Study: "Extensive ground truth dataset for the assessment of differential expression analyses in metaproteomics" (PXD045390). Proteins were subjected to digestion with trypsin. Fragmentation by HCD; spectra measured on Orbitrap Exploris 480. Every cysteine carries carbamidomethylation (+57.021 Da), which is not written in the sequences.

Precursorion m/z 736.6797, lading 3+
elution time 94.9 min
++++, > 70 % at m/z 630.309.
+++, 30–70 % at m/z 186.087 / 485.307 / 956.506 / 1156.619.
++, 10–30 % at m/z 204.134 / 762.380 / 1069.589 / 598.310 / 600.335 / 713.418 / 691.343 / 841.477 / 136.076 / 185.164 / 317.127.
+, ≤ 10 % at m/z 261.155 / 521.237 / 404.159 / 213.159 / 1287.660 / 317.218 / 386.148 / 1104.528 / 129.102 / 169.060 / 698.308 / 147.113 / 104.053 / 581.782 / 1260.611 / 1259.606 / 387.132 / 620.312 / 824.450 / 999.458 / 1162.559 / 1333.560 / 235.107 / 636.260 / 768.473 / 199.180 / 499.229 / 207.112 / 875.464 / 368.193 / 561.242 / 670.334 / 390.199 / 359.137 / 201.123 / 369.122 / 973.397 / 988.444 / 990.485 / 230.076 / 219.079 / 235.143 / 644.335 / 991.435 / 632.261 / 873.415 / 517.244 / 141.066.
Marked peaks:
y7 762.380
y6 691.343
Imm-Y 136.076
y4 521.237
y10 1104.528
y1-H2O 129.102
y1 147.113
Imm-M 104.053
y5 620.312
b13 1333.560
b2 235.107
b6 636.260
a2 207.112
y8 875.464
y3 390.199
b10-H2O 973.397
y9 990.485
Candidates, best first:
- YAEGTNPNGSINDIAAVMNEK | 98%
Modifications: none; Elemental formula: C92H146N26O35S; Error: +0.4 ppm; Share of listed intensity explained: 19%; Bonds covered: 11 of 20; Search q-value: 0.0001; Neutral mass: 2207.017 Da; Residues the ladder does not order: Y1-A2, E3-N6, P7-I11, N19-E20
Further peaks fit a co-eluting peptide: ANMSLDQLDPALGK, charge 2, m/z 736.88; its peaks: b2 186.087, y2 204.134, b3 317.127, y3 317.218, b4 404.159, y5 485.307, b5 517.244, y6 600.335, y7 713.418, y8 841.477, b8 873.415, y9 956.506, b9 988.444, y10 1069.589, y11 1156.619, y12 1287.660